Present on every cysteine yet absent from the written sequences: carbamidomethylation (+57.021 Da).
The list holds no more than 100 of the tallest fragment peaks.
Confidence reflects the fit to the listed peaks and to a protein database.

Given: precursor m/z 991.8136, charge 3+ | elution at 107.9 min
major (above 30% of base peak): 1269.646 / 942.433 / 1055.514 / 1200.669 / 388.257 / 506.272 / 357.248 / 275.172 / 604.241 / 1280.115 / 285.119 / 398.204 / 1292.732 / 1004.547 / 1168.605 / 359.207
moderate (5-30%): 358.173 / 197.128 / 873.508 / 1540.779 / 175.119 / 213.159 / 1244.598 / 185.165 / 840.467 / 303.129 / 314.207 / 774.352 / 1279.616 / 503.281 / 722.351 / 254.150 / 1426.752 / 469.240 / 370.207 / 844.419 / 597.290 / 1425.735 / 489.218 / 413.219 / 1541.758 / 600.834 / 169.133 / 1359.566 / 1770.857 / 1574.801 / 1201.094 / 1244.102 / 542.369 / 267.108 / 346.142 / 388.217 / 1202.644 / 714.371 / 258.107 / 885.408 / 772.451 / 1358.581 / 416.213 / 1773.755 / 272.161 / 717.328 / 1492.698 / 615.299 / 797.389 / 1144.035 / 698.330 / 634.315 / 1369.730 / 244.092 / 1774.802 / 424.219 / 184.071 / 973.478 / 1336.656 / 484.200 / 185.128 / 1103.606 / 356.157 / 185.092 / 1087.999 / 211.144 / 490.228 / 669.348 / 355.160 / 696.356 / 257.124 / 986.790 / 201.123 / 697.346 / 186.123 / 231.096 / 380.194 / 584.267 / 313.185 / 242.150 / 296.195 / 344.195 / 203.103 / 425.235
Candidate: GSGTIASLLMSDHEDMQPVMTTEGKPLK
Est. probability: 90%
Monoisotopic mass: 2972.4293 Da; Precursor mass error: -3.5 ppm; Cleavages seen: 12 of 27; From protein: C4-dicarboxylate transport transcriptional regulatory protein DctD (dctD-1, Q5LS76); Species: Ruegeria pomeroyi; Residues the ladder does not order: G1-T4, S7-L8, L9-E14, D15-Q17, T22-E23, G24-K25, P26-K28
Annotation:
  357.248 y3+
  542.369 y5+
  772.451 y7+
  873.508 y8+
  1004.547 y9+
  1103.606 y10+
  1200.669 y11+
  600.834 y11++
  1574.801 y14+
  1144.035 y20++
  1244.102 y22++
  1279.616 y23++
  303.129 b4+
  416.213 b5+
  1773.755 b17+
  184.071 b3-H2O+
  285.119 b4-H2O+
  398.204 b5-H2O+
  469.240 b6-H2O+
  669.348 b8-H2O+
  388.217 a5+
  254.150 int. GTI-H2O
  272.161 int. GTI
  296.195 int. SLL-H2O
  314.207 int. SLL
  1244.598 y22++ 13C
  1280.115 y23++ 13C

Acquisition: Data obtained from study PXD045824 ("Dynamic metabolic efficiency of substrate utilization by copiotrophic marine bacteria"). The study covers Alteromonas macleodii and Ruegeria pomeroyi DSS-3. Protease: trypsin. Instrument | Orbitrap Fusion.